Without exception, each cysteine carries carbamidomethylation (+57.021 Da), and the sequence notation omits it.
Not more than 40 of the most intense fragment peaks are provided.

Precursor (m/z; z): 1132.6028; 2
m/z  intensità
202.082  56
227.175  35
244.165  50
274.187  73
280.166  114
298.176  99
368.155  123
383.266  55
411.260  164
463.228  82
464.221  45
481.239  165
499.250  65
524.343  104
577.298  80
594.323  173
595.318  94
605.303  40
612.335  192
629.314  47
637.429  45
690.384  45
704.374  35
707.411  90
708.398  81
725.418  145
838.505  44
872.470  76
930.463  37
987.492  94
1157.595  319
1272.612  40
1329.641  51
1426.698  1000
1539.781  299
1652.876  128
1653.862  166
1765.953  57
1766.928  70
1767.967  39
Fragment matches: 274.187: y2; 605.303: y5; 704.374: y6; 930.463: y8; 987.492: y9; 1157.595: y11; 1272.612: y12; 1329.641: y13; 1426.698: y14; 1539.781: y15; 1652.876: y16; 1765.953: y17; 202.082: b2; 499.250: b5; 612.335: b6; 725.418: b7; 838.505: b8; 368.155: b4-H2O; 481.239: b5-H2O; 594.323: b6-H2O; 707.411: b7-H2O; 708.398: b7-NH3; 227.175: internal LL; 280.166: internal PSL-H2O; 298.176: internal PSL; 411.260: internal PSLL; 524.343: internal PSLLI; 637.429: internal PSLLIL
What it could be: {"SNPSLLILPGDGIGPEVMAEVR": "high"}
PTMs: none
Theoretical neutral mass: 2263.1882 Da
Precursor mass error: +1.2 ppm
Explained intensity: 82%
Protein match: 3-isopropylmalate dehydrogenase (leuB, Q5LWZ5)
Neutral mass: 2263.191 Da

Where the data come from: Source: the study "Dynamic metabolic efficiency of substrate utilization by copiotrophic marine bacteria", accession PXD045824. The study covers Alteromonas macleodii and Ruegeria pomeroyi DSS-3. Protein extracts, tryptic digest; trap and C18 Reprosil-Gold nanoLC column, 190 min formic acid/acetonitrile gradient; Orbitrap Fusion, orbitrap MS1 at 240000 resolution, data-dependent ion-trap MS/MS, label-free. enzyme=trypsin. The mass spectrometer used for acquisition was Orbitrap Fusion.